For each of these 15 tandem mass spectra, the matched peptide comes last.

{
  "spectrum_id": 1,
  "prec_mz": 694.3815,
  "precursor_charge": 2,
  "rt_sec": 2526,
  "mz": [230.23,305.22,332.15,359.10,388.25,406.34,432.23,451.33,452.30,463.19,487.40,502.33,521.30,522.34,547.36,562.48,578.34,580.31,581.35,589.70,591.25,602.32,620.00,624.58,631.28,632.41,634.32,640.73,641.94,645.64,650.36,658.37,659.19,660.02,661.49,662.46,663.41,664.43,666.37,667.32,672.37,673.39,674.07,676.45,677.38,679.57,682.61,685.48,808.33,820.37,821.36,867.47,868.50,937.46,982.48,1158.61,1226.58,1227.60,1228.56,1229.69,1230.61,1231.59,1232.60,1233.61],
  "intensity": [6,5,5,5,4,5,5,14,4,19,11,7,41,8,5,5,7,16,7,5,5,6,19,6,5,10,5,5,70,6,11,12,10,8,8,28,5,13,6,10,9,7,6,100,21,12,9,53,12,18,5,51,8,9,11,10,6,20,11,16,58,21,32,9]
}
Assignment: [TMTpro]-TDGTEEK[TMTpro] - 0.99
Assigned peaks: y1 +K[TMTpro] at 451.33, y2 +E at 580.31, y5 +GTE at 867.47, y6 +D at 982.48, b1 +[TMTpro]-T at 406.34, b2 +D at 521.30, b3 +G at 578.34, b5 +TE at 808.33, b6 +E at 937.46, y2-H2O at 562.48, precursor-H2O++ at 685.48, y1 13C at 452.30, b2 13C at 522.34, y2 13C at 581.35, y5 13C at 868.50

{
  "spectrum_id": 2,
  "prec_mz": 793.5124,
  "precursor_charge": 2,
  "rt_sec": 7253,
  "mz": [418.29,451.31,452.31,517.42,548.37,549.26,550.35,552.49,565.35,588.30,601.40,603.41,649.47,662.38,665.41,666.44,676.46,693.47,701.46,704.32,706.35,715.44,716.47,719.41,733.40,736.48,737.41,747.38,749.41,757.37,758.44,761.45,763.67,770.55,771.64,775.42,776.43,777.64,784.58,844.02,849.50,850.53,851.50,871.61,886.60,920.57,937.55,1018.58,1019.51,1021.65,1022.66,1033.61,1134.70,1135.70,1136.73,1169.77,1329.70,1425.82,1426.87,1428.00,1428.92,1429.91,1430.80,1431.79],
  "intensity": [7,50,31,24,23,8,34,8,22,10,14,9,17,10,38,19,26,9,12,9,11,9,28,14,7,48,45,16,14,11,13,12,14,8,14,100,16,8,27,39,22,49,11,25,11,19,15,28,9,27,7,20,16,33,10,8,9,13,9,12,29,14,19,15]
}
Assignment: [TMTpro]-FLTAISVVK[TMTpro] - 0.99
Assigned peaks: y1 +K[TMTpro] at 451.31, y2 +V at 550.35, y3 +V at 649.47, y4 +S at 736.48, y5 +I at 849.50, y6 +A at 920.57, y7 +T at 1021.65, y8 +L at 1134.70, b2 +[TMTpro]-FL at 565.35, b3 +T at 666.44, b5 +AI at 850.53, b6 +S at 937.55, b8 +VV at 1135.70, b7-H2O at 1018.58, b4-H2O or y4-NH3 at 719.41, precursor-H2O++ at 784.58, b5 13C at 851.50, b7-H2O 13C at 1019.51, y7 13C at 1022.66, b8 13C at 1136.73

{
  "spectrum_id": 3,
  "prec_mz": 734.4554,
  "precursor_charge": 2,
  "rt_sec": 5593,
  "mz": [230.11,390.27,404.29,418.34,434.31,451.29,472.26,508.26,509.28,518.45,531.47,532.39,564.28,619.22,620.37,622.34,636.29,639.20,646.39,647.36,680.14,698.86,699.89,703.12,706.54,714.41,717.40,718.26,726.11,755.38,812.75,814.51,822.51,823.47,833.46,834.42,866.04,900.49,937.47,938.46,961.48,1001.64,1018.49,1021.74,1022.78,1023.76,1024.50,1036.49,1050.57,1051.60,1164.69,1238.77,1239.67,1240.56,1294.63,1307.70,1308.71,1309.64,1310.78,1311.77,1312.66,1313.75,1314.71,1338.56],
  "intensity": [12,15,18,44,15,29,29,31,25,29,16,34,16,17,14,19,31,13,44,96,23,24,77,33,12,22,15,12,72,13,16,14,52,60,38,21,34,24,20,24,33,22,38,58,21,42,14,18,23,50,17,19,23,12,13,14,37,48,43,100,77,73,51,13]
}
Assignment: [TMTpro]-ILDSVQGK[TMTpro] - 0.98
Assigned peaks: y1 +K[TMTpro] at 451.29, y2 +G at 508.26, y3 +Q at 636.29, y5 +SV at 822.51, y6 +D at 937.47, y7 +L at 1050.57, b1 +[TMTpro]-I at 418.34, b2 +L at 531.47, b3 +D at 646.39, y1-NH3 at 434.31, b5-H2O at 814.51, a1 at 390.27

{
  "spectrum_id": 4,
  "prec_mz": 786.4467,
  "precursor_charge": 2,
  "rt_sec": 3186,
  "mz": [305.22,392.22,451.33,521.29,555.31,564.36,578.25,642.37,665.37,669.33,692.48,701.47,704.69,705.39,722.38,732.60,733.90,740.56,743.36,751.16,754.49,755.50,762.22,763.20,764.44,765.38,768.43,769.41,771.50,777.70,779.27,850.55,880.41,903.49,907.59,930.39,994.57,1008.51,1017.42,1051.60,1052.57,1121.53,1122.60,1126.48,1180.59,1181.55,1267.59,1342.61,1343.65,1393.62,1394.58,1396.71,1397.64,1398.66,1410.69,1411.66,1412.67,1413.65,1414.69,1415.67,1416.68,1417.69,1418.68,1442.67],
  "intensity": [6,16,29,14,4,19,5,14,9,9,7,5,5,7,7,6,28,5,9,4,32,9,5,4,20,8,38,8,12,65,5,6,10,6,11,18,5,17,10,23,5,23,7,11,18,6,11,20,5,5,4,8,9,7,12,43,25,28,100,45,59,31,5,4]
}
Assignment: [TMTpro]-SEGSGGTQLK[TMTpro] - 0.99
Assigned peaks: y1 +K[TMTpro] at 451.33, y2 +L at 564.36, y3 +Q at 692.48, y5 +GT at 850.55, y6 +G at 907.59, y7 +S at 994.57, y8 +G at 1051.60, y9 +E at 1180.59, b1 +[TMTpro]-S at 392.22, b2 +E at 521.29, b3 +G at 578.25, b4 +S at 665.37, b5 +G at 722.38, b6 +G at 779.27, b7 +T at 880.41, b8 +Q at 1008.51, b9 +L at 1121.53, precursor-H2O++ at 777.70, y8 13C at 1052.57, b9 13C at 1122.60, y9 13C at 1181.55

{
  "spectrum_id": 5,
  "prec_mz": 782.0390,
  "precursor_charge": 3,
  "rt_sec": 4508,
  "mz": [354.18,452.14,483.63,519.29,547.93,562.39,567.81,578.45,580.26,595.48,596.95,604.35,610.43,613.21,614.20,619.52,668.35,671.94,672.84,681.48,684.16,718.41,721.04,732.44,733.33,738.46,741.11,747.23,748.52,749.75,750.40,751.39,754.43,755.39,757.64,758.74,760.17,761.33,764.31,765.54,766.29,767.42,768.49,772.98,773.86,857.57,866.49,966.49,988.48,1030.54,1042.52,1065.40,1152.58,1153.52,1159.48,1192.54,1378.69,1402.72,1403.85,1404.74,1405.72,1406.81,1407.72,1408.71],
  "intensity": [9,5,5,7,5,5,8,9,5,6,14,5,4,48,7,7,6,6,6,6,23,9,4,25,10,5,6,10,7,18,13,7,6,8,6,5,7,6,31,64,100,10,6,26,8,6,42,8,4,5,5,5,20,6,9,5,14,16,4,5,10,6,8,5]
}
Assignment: [TMTpro]-C[Carbamidomethyl]LPTSDSSPEPQQPPEDR - 0.90
Assigned peaks: y5 at 613.21, y8 +PQQ at 966.49, y10 +PE at 1192.54, y10++ at 596.95, y12++ +SS at 684.16, b2 +[TMTpro]-C[Carbamidomethyl]L at 578.45, b7 at 1065.40, b8 +S at 1152.58, b10 +PE at 1378.69, b11++ +P at 738.46, b13++ +QQ at 866.49, y13-H2O++ at 732.44, b13-H2O++ at 857.57, y5 13C at 614.20, b8 13C at 1153.52

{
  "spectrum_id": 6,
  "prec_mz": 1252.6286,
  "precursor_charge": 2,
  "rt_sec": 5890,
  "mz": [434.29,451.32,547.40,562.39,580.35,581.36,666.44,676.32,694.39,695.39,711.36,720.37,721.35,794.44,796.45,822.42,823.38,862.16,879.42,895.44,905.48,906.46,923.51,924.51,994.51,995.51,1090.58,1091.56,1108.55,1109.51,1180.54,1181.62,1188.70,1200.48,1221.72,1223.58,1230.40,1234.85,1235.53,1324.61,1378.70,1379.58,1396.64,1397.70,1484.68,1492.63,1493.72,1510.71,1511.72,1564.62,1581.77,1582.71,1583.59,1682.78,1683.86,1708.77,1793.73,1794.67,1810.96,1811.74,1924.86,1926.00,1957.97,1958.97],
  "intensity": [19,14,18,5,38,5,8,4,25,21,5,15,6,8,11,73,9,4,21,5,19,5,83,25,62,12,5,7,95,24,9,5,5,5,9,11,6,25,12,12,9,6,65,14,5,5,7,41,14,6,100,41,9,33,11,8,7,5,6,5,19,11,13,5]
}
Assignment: [TMTpro]-ELFQTPC[Carbamidomethyl]TDNPTTDEK[TMTpro] - 0.99
Assigned peaks: y1 +K[TMTpro] at 451.32, y2 +E at 580.35, y3 +D at 695.39, y4 +T at 796.45, y6 +PT at 994.51, y7 +N at 1108.55, y8 +D at 1223.58, y9 +T at 1324.61, y10 +C[Carbamidomethyl] at 1484.68, y11 +P at 1581.77, y12 +T at 1682.78, y13 +Q at 1810.96, y14 +F at 1957.97, b1 +[TMTpro]-E at 434.29, b2 +L at 547.40, b3 +F at 694.39, b4 +Q at 822.42, b5 +T at 923.51, b7 +PC[Carbamidomethyl] at 1180.54, b9 +TD at 1396.64, b10 +N at 1510.71, b12 +PT at 1708.77, b14 +TD at 1924.86, y2-H2O at 562.39, y5-H2O at 879.42, y7-H2O at 1090.58, y7-NH3 at 1091.56, y11-NH3 at 1564.62, y13-NH3 at 1793.73, b3-H2O at 676.32, b5-H2O at 905.48, b9-H2O at 1378.70, b10-H2O at 1492.63, b10-NH3 at 1493.72, a3 at 666.44, a4 at 794.44, a5 at 895.44, y2 13C at 581.36, b4 13C at 823.38, b5 13C at 924.51, y6 13C at 995.51, y7 13C at 1109.51, b7 13C at 1181.62, b9 13C at 1397.70, b10 13C at 1511.72, y11 13C at 1582.71, y12 13C at 1683.86, y13-NH3 13C at 1794.67, b14 13C at 1926.00, y14 13C at 1958.97

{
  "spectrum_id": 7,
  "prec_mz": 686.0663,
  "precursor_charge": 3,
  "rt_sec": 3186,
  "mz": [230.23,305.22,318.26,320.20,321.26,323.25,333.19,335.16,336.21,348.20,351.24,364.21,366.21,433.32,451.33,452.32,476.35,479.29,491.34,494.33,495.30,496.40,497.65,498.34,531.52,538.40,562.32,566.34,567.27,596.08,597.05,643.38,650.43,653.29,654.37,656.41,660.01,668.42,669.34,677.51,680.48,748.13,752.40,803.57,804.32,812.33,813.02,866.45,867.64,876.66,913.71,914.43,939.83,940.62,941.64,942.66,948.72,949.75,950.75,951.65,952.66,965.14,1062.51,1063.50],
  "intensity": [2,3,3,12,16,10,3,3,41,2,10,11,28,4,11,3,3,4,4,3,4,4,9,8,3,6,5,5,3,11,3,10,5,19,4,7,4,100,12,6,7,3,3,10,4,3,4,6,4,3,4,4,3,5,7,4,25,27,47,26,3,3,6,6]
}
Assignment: [TMTpro]-QEK[TMTpro]PVNGEDK[TMTpro] - 0.99
Assigned peaks: y1 +K[TMTpro] at 451.33, y2 +D at 566.34, y4 +GE at 752.40, y5 +N at 866.45, y7 +PV at 1062.51, y8++ +K[TMTpro] at 748.13, b2 +[TMTpro]-QE at 562.32, b5++ +K[TMTpro]PV at 596.08, b6++ +N at 653.29, b9++ or y9-H2O++ at 803.57, y1 13C at 452.32, y5 13C at 867.64

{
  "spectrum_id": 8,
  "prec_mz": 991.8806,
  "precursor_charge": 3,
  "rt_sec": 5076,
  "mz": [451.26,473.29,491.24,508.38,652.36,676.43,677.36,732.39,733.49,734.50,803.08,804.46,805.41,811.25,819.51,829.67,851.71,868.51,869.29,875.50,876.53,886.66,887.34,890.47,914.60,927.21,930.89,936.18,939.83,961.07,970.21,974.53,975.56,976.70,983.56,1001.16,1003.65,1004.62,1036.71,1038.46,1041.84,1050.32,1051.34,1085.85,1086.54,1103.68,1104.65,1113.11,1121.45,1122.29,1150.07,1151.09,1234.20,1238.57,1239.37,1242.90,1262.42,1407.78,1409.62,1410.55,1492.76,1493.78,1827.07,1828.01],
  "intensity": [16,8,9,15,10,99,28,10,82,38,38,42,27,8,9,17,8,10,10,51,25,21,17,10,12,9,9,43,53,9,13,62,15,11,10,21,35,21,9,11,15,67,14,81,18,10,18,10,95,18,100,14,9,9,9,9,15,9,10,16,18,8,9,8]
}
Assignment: [TMTpro]-RVENSIPAAGETQNVEVAAGPAGK[TMTpro] - 0.99
Assigned peaks: y1 +K[TMTpro] at 451.26, y2 +G at 508.38, y4 +PA at 676.43, y5 +G at 733.49, y6 +A at 804.46, y7 +A at 875.50, y8 +V at 974.53, y9 +E at 1103.68, b5 at 890.47, b6 +I at 1003.65, b13++ at 829.67, b14++ +N at 886.66, b15++ +V at 936.18, b17++ +EV at 1050.32, b19++ +AA at 1121.45, b20++ +G at 1150.07, b23++ +PAG at 1262.42, y2-NH3 at 491.24, b15-H2O++ at 927.21, b18++ or y20++ at 1085.85, y4 13C at 677.36, y5 13C at 734.50, y6 13C at 805.41, y7 13C at 876.53, y8 13C at 975.56, b6 13C at 1004.62

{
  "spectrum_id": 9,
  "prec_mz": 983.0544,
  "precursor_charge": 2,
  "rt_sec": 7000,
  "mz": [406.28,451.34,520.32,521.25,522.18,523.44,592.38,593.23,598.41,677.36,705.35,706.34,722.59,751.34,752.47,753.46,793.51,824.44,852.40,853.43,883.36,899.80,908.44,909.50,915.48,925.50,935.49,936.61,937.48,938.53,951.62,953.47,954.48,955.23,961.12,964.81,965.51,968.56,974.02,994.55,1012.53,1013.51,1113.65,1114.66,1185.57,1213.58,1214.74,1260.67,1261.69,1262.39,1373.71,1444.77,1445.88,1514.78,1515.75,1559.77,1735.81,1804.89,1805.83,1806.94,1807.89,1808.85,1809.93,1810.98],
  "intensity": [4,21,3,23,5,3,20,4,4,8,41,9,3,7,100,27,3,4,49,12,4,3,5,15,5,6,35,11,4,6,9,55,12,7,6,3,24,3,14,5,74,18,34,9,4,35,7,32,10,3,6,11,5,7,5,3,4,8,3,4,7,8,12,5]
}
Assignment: [TMTpro]-TDAIFTPYPGFK[TMTpro] - 0.99
Assigned peaks: y1 +K[TMTpro] at 451.34, y2 +F at 598.41, y4 +PG at 752.47, y5 +Y at 915.48, y6 +P at 1012.53, y7 +T at 1113.65, y8 +F at 1260.67, y9 +I at 1373.71, y10 +A at 1444.77, y11 +D at 1559.77, b1 +[TMTpro]-T at 406.28, b2 +D at 521.25, b3 +A at 592.38, b4 +I at 705.35, b5 +F at 852.40, b6 +T at 953.47, b8 +PY at 1213.58, b11 +PGF at 1514.78, y6-H2O at 994.55, b6-H2O at 935.49, a4 at 677.36, a5 at 824.44, a6 at 925.50, a8 at 1185.57, precursor-H2O++ at 974.02, b2 13C at 522.18, b3 13C at 593.23, b4 13C at 706.34, y4 13C at 753.46, b5 13C at 853.43, b6-H2O 13C at 936.61, b6 13C at 954.48, y6 13C at 1013.51, y7 13C at 1114.66, b8 13C at 1214.74, y8 13C at 1261.69, y10 13C at 1445.88, b11 13C at 1515.75

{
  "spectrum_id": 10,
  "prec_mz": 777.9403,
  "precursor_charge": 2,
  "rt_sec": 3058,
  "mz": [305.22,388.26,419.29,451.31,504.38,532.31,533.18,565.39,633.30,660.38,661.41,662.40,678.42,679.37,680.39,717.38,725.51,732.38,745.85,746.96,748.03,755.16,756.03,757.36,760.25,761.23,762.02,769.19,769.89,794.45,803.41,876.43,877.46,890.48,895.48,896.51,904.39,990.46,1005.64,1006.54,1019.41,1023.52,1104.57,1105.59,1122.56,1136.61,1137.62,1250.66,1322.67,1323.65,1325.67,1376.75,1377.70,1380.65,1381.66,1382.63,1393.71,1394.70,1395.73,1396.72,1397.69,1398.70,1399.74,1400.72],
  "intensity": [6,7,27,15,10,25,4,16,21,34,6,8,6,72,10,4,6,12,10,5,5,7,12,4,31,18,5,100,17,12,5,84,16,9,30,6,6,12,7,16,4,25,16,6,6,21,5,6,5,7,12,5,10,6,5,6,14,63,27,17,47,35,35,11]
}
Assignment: [TMTpro]-NIQTDNNK[TMTpro] - 0.99
Assigned peaks: y1 +K[TMTpro] at 451.31, y2 +N at 565.39, y3 +N at 679.37, y4 +D at 794.45, y5 +T at 895.48, y6 +Q at 1023.52, y7 +I at 1136.61, b1 +[TMTpro]-N at 419.29, b2 +I at 532.31, b3 +Q at 660.38, b5 +TD at 876.43, b6 +N at 990.46, b7 +N at 1104.57, y3-NH3 at 662.40, y6-H2O at 1005.64, y6-NH3 at 1006.54, a2 at 504.38, precursor-H2O++ at 769.19, precursor-NH3++ at 769.89, b2 13C at 533.18, y3 13C at 680.39, y5 13C at 896.51, b7 13C at 1105.59, y7 13C at 1137.62

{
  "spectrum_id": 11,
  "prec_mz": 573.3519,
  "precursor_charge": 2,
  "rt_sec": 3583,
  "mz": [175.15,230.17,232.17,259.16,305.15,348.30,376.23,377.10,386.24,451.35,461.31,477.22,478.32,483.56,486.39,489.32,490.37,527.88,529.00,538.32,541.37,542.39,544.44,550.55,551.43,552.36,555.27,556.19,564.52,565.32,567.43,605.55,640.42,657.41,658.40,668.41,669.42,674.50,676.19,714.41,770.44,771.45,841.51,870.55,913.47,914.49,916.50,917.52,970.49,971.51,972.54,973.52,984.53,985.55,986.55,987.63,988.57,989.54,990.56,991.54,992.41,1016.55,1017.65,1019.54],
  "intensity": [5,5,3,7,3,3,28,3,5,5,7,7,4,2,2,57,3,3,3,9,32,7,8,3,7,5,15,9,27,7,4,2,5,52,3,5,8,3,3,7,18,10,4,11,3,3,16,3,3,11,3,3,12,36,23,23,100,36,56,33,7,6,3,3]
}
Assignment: [TMTpro]-AIPQGVTR - 0.99
Assigned peaks: y1 +R at 175.15, y6 at 657.41, y7 +I at 770.44, b1 +[TMTpro]-A at 376.23, b2 +I at 489.32, b4 +PQ at 714.41, b6 +GV at 870.55, b7 +T at 971.51, y2-NH3 at 259.16, y6-NH3 at 640.42, a1 at 348.30, a2 at 461.31, precursor-H2O++ at 564.52, b1 13C at 377.10, b2 13C at 490.37, y6 13C at 658.40, b7 13C at 972.54

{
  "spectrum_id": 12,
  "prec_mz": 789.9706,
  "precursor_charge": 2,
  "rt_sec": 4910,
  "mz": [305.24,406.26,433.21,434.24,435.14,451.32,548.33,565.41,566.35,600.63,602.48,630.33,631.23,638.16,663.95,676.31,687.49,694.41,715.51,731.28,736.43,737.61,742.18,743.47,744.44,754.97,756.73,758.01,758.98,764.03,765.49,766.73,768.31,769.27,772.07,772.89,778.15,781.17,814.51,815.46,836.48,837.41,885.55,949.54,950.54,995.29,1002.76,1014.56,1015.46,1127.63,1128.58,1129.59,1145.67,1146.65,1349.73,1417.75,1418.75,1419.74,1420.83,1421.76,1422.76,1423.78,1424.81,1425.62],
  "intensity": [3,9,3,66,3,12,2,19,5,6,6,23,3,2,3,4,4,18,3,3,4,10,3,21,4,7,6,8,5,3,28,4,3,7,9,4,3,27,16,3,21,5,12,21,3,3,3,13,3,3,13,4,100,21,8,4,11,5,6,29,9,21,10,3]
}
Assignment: [TMTpro]-EPVLAAENK[TMTpro] - 0.99
Assigned peaks: y1 +K[TMTpro] at 451.32, y2 +N at 565.41, y3 +E at 694.41, y4 +A at 765.49, y5 +A at 836.48, y6 +L at 949.54, y8 +PV at 1145.67, b1 +[TMTpro]-E at 434.24, b3 +PV at 630.33, b4 +L at 743.47, b5 +A at 814.51, b6 +A at 885.55, b7 +E at 1014.56, b8 +N at 1128.58, y1-H2O at 433.21, y2-NH3 at 548.33, y3-H2O at 676.31, y8-H2O at 1127.63, a1 at 406.26, a3 at 602.48, a4 at 715.51, precursor-H2O++ at 781.17, b1 13C at 435.14, y2 13C at 566.35, b3 13C at 631.23, b4 13C at 744.44, b5 13C at 815.46, y5 13C at 837.41, y6 13C at 950.54, b7 13C at 1015.46, b8 13C at 1129.59, y8 13C at 1146.65

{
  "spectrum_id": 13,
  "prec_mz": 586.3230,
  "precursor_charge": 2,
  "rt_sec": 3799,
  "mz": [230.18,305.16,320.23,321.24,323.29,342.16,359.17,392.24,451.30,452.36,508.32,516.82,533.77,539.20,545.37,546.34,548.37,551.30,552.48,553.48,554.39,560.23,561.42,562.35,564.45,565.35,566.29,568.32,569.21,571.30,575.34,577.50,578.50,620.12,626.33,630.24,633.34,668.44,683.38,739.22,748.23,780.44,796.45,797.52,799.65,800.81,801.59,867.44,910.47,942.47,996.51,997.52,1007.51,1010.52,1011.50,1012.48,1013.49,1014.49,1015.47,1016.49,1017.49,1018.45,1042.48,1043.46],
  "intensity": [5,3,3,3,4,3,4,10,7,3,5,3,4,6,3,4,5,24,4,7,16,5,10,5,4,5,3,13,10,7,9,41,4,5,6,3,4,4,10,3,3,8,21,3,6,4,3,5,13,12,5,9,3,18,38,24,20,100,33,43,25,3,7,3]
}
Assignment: [TMTpro]-SFSGLNSR - 0.90
Assigned peaks: y5 at 546.34, y6 +S at 633.34, y7 +F at 780.44, b1 +[TMTpro]-S at 392.24, b3 +FS at 626.33, b4 +G at 683.38, b5 +L at 796.45, b6 +N at 910.47, b7 +S at 997.52, y3-NH3 at 359.17, precursor-H2O++ at 577.50, b5 13C at 797.52

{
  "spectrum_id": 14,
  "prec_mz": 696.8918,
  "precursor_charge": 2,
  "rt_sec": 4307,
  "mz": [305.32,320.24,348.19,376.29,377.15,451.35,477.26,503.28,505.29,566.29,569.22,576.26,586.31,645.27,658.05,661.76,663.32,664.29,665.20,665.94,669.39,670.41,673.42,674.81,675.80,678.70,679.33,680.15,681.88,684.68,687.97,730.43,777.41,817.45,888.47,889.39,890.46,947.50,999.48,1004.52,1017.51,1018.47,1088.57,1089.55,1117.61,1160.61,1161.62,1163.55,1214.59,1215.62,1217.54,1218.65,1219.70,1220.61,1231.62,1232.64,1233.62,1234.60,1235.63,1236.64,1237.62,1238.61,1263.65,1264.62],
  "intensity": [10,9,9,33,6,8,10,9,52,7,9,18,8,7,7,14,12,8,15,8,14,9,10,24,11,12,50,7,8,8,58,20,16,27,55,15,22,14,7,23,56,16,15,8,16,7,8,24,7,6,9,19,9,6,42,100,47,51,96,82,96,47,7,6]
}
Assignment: [TMTpro]-AEASGGLGGLTR - 0.99
Assigned peaks: y5 at 503.28, y7 +GL at 673.42, y8 +G at 730.43, y9 +S at 817.45, y10 +A at 888.47, y11 +E at 1017.51, b1 +[TMTpro]-A at 376.29, b2 +E at 505.29, b3 +A at 576.26, b4 +S at 663.32, b6 +GG at 777.41, b7 +L at 890.46, b8 +G at 947.50, b9 +G at 1004.52, b10 +L at 1117.61, b11 +T at 1218.65, y11-H2O at 999.48, b4-H2O at 645.27, a1 at 348.19, a2 at 477.26, precursor-H2O++ at 687.97, b1 13C at 377.15, y10 13C at 889.39, y11 13C at 1018.47, b11 13C at 1219.70

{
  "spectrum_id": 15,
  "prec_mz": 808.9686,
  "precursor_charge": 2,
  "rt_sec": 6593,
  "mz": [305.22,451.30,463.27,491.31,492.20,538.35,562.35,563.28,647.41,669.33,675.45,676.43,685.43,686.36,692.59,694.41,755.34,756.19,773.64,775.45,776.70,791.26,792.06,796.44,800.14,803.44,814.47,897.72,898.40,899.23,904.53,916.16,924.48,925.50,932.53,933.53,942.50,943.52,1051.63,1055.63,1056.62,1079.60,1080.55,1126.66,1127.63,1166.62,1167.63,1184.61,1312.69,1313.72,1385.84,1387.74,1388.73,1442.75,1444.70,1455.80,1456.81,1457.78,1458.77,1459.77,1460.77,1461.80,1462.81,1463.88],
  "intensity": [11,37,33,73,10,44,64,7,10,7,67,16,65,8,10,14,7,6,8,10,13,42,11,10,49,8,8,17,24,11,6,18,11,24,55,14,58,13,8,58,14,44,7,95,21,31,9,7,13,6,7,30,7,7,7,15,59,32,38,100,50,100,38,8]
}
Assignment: [TMTpro]-WALQEFSK[TMTpro] - 0.99
Assigned peaks: y1 +K[TMTpro] at 451.30, y2 +S at 538.35, y3 +F at 685.43, y4 +E at 814.47, y5 +Q at 942.50, y6 +L at 1055.63, y7 +A at 1126.66, b1 +[TMTpro]-W at 491.31, b2 +A at 562.35, b3 +L at 675.45, b4 +Q at 803.44, b5 +E at 932.53, b6 +F at 1079.60, b7 +S at 1166.62, y4-H2O at 796.44, y5-H2O at 924.48, y5-NH3 at 925.50, a1 at 463.27, a3 at 647.41, a4 at 775.45, a5 at 904.53, a6 at 1051.63, precursor-H2O++ at 800.14, b1 13C at 492.20, b2 13C at 563.28, b3 13C at 676.43, y3 13C at 686.36, b5 13C at 933.53, y5 13C at 943.52, y6 13C at 1056.62, b6 13C at 1080.55, y7 13C at 1127.63, b7 13C at 1167.63

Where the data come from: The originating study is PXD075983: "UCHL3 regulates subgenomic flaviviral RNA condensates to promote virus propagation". The sample is from Homo sapiens. The sample: strain: HEK293; material: streptavidin pulldown of cell lysate; extract: biotinylated proteins (BASU proximity labelling, streptavidin enrichment); mixed conditions: ZIKV sfRNA-BoxB or control RNA motif, Zika virus or mock infection. Digestion: trypsin. The instrument in this experiment was Q Exactive HF; ions were fragmented by CID. Fragment tolerance: 0.5 m/z.